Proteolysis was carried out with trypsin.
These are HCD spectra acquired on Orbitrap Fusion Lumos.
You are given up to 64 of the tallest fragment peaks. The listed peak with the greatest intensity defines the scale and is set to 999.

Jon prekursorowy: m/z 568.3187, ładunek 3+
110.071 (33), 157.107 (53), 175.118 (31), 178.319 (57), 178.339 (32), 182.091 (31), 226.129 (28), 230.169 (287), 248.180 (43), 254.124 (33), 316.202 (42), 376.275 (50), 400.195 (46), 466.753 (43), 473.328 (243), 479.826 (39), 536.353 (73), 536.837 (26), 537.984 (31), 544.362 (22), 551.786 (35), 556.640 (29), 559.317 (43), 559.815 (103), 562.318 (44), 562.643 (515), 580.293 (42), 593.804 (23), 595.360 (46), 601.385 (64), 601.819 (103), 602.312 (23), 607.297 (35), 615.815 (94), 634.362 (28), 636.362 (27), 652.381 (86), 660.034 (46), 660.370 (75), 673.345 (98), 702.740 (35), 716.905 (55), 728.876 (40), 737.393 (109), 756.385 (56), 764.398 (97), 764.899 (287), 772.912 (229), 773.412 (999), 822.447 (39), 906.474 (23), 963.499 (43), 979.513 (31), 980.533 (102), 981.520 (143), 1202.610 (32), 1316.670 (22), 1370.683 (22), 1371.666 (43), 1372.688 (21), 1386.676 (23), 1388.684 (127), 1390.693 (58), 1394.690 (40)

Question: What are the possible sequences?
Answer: RNENAC[Carbamidomethyl]K[TMT6plex]GAPK[TMT6plex]
Reliability: 0.99

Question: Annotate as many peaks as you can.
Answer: 562.643 precursor-17^3 | 230.169 whole tag | 473.328 y2 | 615.815 b9^2 | 652.381 y8^2 | 601.385 y4 | 716.905 y9^2 | 376.275 y1 | 400.195 b3 | 595.360 y7^2 | 562.318 precursor-18^3 | 580.293 b8^2 | 479.826 y5^2 | 551.786 b7^2 | 607.297 b9-17^2 | 254.124 b2-17 | 544.362 y3

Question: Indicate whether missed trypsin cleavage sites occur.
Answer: 2, namely after R1 and K7.

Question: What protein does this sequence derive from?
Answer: Aspartyl/asparaginyl beta-hydroxylase (ASPH, Q12797), residues 636 to 646.

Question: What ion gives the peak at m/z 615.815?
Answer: What appears at m/z 615.815 is b9^2, namely the first 9 residues (RNENACKGA), charge 2+.